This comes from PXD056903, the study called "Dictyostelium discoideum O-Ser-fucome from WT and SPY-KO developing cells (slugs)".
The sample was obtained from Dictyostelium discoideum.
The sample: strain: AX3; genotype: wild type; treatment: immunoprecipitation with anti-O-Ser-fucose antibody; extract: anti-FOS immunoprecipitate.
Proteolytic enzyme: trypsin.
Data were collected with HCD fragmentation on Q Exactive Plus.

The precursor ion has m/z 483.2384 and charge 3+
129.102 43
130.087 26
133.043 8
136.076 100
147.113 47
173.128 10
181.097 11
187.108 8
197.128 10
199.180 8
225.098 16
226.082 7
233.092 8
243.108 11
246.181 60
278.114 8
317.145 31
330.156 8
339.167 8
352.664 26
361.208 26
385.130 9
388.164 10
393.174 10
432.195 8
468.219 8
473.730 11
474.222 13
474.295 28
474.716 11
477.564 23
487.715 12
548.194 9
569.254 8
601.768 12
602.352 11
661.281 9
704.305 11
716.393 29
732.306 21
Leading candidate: YSHC(cam)LANQIDVK - 0.99
Mods: carbamidomethylation on C4; Error: +0.6 ppm; Matched intensity: 71%; Bonds covered: 9 of 11; Source protein: Small ribosomal subunit protein uS13 (rps18, Q869U7); Neutral mass: 1446.693 Da; Residues the ladder does not order: Y1-H3
Fragment annotation:
- imm(Y), 136.08
- y2, 246.18
- y1, 147.11
- y1-18, 129.10
- y6, 716.39
- y4, 474.30
- y1-17, 130.09
- y3, 361.21
- precursor-17^3+, 477.56
- b6, 732.31
- int. SH, 225.10
- b8^2+, 487.72
- b10^2+, 601.77
- y5, 602.35
- int. NQ, 243.11
- b3, 388.16
- b5, 661.28
- b4, 548.19
- int. SHC(cam), 385.13
- imm(C(cam)), 133.04
- b2-18, 233.09